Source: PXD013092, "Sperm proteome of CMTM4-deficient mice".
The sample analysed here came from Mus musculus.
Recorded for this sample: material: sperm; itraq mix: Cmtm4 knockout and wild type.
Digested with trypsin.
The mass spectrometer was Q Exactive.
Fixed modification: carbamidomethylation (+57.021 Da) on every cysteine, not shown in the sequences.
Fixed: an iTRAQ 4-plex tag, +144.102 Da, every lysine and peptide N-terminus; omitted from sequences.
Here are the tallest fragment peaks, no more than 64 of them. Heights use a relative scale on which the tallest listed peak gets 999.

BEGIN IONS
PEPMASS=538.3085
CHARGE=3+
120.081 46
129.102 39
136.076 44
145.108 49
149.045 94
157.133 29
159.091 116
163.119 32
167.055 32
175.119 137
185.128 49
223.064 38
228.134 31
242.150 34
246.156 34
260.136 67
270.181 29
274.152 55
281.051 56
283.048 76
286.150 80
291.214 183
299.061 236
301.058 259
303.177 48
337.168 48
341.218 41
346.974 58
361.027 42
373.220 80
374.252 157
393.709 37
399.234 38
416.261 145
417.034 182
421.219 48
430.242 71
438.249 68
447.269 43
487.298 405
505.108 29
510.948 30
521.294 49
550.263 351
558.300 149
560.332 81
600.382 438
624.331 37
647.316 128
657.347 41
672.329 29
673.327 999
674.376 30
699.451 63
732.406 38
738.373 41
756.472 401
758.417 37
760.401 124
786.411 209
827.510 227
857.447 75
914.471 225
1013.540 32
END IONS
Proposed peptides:
#1 DLGQDLAGVIAIQR, 0.99
Modifications: only the fixed ones | Calculated mass: 1611.9066 Da | Intensity explained: 58% | Cleavages seen: 13 of 13 | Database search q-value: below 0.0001 | Source protein: Spectrin beta chain, erythrocytic (Sptb, P15508) | Neutral mass: 1611.904 Da | Residues whose order the peaks leave open: none
Peak identities: 145.108 is whole tag; 157.133 is int LA-CO; 175.119 is y1; 185.128 is int LA; 228.134 is int AGV; 242.150 is int IQ; 260.136 is b1; 270.181 is int GVI; 286.150 is y2-NH3; 303.177 is y2; 341.218 is int LAGV; 373.220 is b2; 399.234 is y3-NH3; 416.261 is y3; 430.242 is b3; 487.298 is y4; 558.300 is b4; 600.382 is y5; 673.327 is b5; 699.451 is y6; 756.472 is y7; 758.417 is a6; 786.411 is b6; 827.510 is y8; 857.447 is b7; 914.471 is b8; 1013.540 is b9